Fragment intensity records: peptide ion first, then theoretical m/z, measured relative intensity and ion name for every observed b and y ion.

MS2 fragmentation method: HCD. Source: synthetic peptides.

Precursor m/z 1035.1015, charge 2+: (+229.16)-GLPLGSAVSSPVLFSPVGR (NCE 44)
175.1190[13.0] <y1>; 232.1404[4.0] <y2>; 287.1917[100.0] <b1>;
331.2088[2.0] <y3>; 400.2757[50.0] <b2>; 428.2616[15.0] <y4>;
515.2936[8.0] <y5>; 610.4125[8.0] <b4>; 662.3621[6.0] <y6>;
667.4340[7.0] <b5>; 754.4661[11.0] <b6>; 775.4461[5.0] <y7>;
825.5032[15.0] <b7>; 874.5145[1.0] <y8>; 924.5716[7.0] <b8>;
971.5673[12.0] <y9>; 1011.6036[5.0] <b9>; 1058.5994[4.0] <y10>;
1098.6356[3.0] <b10>; 1145.6313[8.0] <y11>; 1244.6997[4.0] <y12>;
1294.7568[1.0] <b12>; 1315.7368[4.0] <y13>; 1402.7689[2.0] <y14>;
1459.7904[7.0] <y15>; 1572.8744[2.0] <y16>; 1669.9271[9.0] <y17>;
1895.0840[1.0] <b18>

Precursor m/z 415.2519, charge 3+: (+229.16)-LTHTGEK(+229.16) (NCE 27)
291.1841[59.0] <b3^2+>; 332.1974[16.0] <y4^2+>; 341.7079[52.0] <b4^2+>;
343.2543[6.0] <b1>; 370.2186[13.0] <b5^2+>; 376.2757[39.0] <y1>;
400.7268[4.0] <y5^2+>; 434.7399[16.0] <b6^2+>; 444.3019[38.0] <b2>;
505.3183[31.0] <y2>; 562.3398[100.0] <y3>; 581.3608[32.0] <b3>;
663.3875[40.0] <y4>

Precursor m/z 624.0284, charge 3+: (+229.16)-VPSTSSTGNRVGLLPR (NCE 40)
175.1190[21.0] <y1>; 272.1717[18.0] <y2>; 329.2386[54.0] <b1>;
385.2558[5.0] <y3>; 405.7690[2.0] <y7^2+>; 491.3012[2.0] <y9^2+>;
498.3398[3.0] <y4>; 513.3234[5.0] <b3>; 541.8251[2.0] <y10^2+>;
555.3613[21.0] <y5>; 585.3411[2.0] <y11^2+>; 608.8278[4.0] <b10^2+>;
614.3711[8.0] <b4>; 628.8571[4.0] <y12^2+>; 654.4297[18.0] <y6>;
658.3620[1.0] <b11^2+>; 679.3810[4.0] <y13^2+>; 686.8727[8.0] <b12^2+>;
701.4031[7.0] <b5>; 722.8970[6.0] <y14^2+>; 743.4148[16.0] <b13^2+>;
771.4233[100.0] <y15^2+>; 788.4351[5.0] <b6>; 799.9568[7.0] <b14^2+>;
848.4832[5.0] <b15^2+>; 889.4828[3.0] <b7>; 946.5043[2.0] <b8>;
1060.5472[2.0] <b9>